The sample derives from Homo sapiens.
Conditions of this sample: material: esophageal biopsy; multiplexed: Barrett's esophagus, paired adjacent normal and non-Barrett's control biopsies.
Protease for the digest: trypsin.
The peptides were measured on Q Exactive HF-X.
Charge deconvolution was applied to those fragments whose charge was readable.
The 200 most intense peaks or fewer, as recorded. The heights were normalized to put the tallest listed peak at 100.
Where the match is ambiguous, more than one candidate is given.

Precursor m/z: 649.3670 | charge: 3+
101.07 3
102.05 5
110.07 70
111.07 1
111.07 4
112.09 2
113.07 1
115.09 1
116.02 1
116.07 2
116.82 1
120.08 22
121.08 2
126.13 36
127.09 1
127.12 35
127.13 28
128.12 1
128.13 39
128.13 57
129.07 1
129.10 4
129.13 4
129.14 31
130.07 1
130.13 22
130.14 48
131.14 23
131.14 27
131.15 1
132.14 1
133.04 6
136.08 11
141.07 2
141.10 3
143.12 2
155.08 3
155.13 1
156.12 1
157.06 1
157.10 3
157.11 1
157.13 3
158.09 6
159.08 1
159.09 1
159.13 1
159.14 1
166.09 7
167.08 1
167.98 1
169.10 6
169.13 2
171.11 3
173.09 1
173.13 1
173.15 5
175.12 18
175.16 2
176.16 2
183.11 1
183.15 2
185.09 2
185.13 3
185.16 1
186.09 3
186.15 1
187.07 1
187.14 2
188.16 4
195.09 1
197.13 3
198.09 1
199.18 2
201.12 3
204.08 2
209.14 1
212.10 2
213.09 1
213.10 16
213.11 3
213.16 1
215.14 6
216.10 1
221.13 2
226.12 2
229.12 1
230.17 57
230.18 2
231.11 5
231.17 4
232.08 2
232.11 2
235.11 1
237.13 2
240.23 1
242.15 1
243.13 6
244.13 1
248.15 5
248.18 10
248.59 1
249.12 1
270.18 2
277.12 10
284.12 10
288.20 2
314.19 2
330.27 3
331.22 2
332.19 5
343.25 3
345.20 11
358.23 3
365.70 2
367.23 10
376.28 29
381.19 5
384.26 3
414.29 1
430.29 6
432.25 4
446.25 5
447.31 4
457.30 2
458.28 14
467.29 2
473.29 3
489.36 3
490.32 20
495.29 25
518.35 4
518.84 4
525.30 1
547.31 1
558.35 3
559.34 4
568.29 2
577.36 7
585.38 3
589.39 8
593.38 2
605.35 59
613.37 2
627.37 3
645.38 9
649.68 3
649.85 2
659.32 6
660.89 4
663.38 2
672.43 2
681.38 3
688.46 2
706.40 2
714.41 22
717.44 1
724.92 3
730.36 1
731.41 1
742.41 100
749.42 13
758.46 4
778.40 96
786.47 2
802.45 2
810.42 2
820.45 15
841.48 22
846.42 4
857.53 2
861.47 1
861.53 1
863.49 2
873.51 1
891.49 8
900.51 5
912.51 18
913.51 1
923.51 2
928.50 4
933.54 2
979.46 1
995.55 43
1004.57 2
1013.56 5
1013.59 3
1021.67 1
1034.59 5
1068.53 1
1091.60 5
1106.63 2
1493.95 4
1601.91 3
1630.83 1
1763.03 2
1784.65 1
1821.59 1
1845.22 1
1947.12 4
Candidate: (tmt)-DIFHVATLAC(cam)VNK(tmt)
Assignment confidence: 99%
Mods: a TMT 6/10/11-plex tag on the N-terminus, carbamidomethylation on C10 and a TMT 6/10/11-plex tag on K13
Chemical formula: C82[13C]8H146N20[15N]2O23S
Matched intensity: 65%
Backbone bonds with an ion: 12 of 12
Stretches of unproven order: none
Ions assigned:
| m/z | ion |
|---|---|
| 742.41 | b4 |
| 110.07 | immonium H |
| 605.35 | b3 |
| 128.13 | reporter ion |
| 230.17 | whole tag |
| 130.14 | reporter ion |
| 995.55 | b7-18 |
| 128.13 | reporter ion |
| 126.13 | reporter ion |
| 127.12 | reporter ion |
| 129.14 | reporter ion |
| 376.28 | y1 |
| 127.13 | reporter ion |
| 131.14 | reporter ion |
| 131.14 | reporter ion |
| 130.13 | reporter ion |
| 120.08 | immonium F |
| 841.48 | b5 |
| 714.41 | a4 |
| 490.32 | y2 |
| 912.51 | b6 |
| 820.45 | y5 |
| 458.28 | b2 |
| 749.42 | y4 |
| 345.20 | b1 |
| 589.39 | y3 |
| 577.36 | a3 |
| 215.14 | int TL |
| 430.29 | a2 |
| 133.04 | immonium C(cam) |
| 1034.59 | y7 |
| 1013.56 | b7 |
| 129.13 | reporter ion |
| 111.07 | immonium H isotope |
| 231.17 | whole tag isotope |
| 473.29 | y2-17 |
| 1601.91 | y12 |
| 185.13 | int LA |
| 157.13 | int LA-28 |
| 197.13 | int TL-18 |
| 155.08 | int AT-18 |
| 171.11 | int VA |
| 187.14 | int TL-28 |
| 933.54 | y6 |
| 143.12 | int VA-28 |
| 121.08 | immonium F isotope |
| 204.08 | int AC(cam)-28 |
| 232.08 | int AC(cam) |
| 237.13 | int HV |
| 173.09 | int AT |
| 209.14 | int HV-28 |
| 132.14 | reporter ion isotope |
| 913.51 | b6 isotope |
| 731.41 | y4-18 |
| 131.15 | reporter ion |
| 128.12 | reporter ion |